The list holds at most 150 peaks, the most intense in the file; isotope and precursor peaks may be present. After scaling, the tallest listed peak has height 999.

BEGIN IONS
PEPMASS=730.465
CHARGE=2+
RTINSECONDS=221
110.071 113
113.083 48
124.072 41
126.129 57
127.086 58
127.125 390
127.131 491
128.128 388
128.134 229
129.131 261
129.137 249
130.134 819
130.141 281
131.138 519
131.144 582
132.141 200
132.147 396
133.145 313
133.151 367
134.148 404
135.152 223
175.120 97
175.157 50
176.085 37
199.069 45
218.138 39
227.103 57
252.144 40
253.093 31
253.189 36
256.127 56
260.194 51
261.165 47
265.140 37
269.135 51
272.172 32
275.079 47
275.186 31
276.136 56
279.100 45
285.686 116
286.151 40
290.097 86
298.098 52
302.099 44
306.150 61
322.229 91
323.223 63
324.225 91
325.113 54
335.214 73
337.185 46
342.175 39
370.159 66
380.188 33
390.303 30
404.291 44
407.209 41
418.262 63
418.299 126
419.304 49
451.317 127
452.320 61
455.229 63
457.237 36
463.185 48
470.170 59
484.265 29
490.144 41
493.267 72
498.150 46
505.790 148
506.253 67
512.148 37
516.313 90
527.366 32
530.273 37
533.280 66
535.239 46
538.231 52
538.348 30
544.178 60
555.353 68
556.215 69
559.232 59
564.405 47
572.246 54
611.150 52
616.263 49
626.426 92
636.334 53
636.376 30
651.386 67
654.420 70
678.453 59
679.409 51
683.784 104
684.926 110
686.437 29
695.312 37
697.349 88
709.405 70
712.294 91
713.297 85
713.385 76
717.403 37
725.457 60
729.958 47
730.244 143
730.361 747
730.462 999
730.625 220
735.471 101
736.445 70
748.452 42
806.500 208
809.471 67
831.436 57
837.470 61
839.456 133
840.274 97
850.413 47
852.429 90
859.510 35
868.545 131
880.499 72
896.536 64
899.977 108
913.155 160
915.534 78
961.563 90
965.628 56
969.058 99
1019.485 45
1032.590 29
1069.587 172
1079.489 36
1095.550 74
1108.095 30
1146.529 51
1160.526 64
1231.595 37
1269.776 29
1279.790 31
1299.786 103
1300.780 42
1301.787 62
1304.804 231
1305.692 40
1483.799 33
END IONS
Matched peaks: y1 = 451.317; y2 = 564.405; y3 = 678.453; y4 = 735.471; y5 = 806.500; b1 = 418.299; b2 = 555.353; b3 = 654.420; b4 = 725.457; b6 = 896.536; a1 = 390.303; a2 = 527.366; a3 = 626.426; precursor++ = 730.462; immonium H = 110.071; reporter ion = 126.129; reporter ion = 127.125; reporter ion = 127.131; reporter ion = 128.128; reporter ion = 128.134; reporter ion = 129.131; reporter ion = 129.137; reporter ion = 130.134; reporter ion = 130.141; reporter ion = 131.138; reporter ion = 131.144; reporter ion = 132.141; reporter ion = 132.147; reporter ion = 133.145; reporter ion = 133.151; reporter ion = 134.148; reporter ion = 135.152; b1 isotope = 419.304; y1 isotope = 452.320
Rank 1: [+304.2071]-LHVAGNLK[+304.2071] [very high]
Mods: a TMTpro tag on the N-terminus and a TMTpro tag on K8; Molecular formula: C54[13C]14H116N14[15N]4O16; Bond coverage: 7 of 7; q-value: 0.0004; Protein match: Apolipoprotein B-100 (APOB, P04114); Measured neutral mass: 1458.915 Da

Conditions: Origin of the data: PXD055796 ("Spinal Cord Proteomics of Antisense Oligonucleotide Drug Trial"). The sample analysed here came from Homo sapiens. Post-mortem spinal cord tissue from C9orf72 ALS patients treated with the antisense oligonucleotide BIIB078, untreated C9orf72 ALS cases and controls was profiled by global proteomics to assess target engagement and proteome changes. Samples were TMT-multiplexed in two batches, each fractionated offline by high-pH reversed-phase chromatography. Sample conditions: run type: fraction series; material: spinal cord tissue; extract: high-pH reversed-phase peptide fraction; fraction: 23. The digest was prepared with trypsin. The instrument in this experiment was Orbitrap Astral; ions were fragmented by HCD.